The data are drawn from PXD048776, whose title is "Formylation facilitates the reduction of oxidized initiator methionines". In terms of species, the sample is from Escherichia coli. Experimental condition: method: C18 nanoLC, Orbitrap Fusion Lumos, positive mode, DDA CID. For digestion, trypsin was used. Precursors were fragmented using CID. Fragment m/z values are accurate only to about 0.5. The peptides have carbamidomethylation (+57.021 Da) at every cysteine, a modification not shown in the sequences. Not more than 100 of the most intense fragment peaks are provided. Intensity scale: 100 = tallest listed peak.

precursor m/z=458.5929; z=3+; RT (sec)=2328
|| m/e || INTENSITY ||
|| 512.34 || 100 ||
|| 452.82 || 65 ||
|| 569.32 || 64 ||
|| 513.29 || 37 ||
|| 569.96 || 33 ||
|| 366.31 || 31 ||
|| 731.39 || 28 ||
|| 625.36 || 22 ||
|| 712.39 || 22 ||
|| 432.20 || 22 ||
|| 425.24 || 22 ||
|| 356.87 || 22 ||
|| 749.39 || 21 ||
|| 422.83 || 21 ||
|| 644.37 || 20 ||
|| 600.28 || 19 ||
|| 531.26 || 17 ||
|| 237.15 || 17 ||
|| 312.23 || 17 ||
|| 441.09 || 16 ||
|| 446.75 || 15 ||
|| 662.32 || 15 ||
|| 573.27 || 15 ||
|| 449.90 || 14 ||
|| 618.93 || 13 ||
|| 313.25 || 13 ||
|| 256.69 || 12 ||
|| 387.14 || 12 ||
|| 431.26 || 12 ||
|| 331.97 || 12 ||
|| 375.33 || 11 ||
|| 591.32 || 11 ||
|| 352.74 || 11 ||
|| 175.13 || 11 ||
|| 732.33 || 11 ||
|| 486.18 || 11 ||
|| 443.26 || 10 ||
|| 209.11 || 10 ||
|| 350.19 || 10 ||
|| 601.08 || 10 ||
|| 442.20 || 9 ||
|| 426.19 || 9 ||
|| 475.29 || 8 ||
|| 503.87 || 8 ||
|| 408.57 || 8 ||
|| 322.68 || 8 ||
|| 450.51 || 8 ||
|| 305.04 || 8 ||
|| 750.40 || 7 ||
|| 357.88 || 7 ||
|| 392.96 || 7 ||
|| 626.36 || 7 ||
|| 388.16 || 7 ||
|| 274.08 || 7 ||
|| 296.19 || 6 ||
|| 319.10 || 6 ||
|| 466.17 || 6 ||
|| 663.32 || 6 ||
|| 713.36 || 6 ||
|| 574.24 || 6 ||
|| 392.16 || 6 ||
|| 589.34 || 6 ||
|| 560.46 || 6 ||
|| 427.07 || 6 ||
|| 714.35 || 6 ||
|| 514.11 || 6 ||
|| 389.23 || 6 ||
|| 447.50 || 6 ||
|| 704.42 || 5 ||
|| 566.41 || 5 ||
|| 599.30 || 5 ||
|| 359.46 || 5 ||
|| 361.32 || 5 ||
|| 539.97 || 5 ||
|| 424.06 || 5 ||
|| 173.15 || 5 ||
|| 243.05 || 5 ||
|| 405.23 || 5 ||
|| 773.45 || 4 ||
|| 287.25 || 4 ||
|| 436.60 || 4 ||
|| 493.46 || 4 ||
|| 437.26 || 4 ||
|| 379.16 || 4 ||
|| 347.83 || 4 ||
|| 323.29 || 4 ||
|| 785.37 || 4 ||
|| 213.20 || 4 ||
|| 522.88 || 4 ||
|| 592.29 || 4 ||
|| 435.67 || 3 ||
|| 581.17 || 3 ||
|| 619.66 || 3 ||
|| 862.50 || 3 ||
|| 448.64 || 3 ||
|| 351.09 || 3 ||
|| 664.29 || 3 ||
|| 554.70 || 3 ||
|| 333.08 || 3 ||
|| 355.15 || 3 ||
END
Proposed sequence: HVLPGSASLSLHR [secure]
Modified residues: none; Formula: C60H100N20O17; Share of listed intensity explained: 64%; Cleavages seen: 10 of 12; Protein's organism: Escherichia coli; Measured neutral mass: 1372.757 Da; Cleavage: one end was not made by the enzyme; Order taken from the database: P4-S6
Peak assignments: y(1) (175.13), a(2) (209.11), b(2) (237.15), y(4)²⁺ (256.69), b(6)²⁺ (296.19), y(2) (312.23), b(7)²⁺ (331.97), b(3) (350.19), b(3) M+1 (351.09), y(6)²⁺ (356.87), b(8)-H2O²⁺ (366.31), b(8)²⁺ (375.33), b(9)-H2O²⁺ (422.83), y(3) (425.24), y(3) M+1 (426.19), b(9)²⁺ (432.20), precursor-H2O³⁺ (452.82), b(10)²⁺ (475.29), y(4) (512.34), y(4) M+1 (513.29), y(11)²⁺ (569.32), b(6)-H2O (573.27), b(6)-H2O M+1 (574.24), b(6) (591.32), b(6) M+1 (592.29), b(12)²⁺ (600.28), y(12)²⁺ (618.93), y(5) (625.36), y(5) M+1 (626.36), b(7)-H2O (644.37), b(7) (662.32), b(7) M+1 (663.32), y(6) (712.39), y(6) M+1 (713.36), b(8)-H2O (731.39), b(8)-H2O M+1 (732.33), b(8) (749.39), b(8) M+1 (750.40), b(9) (862.50)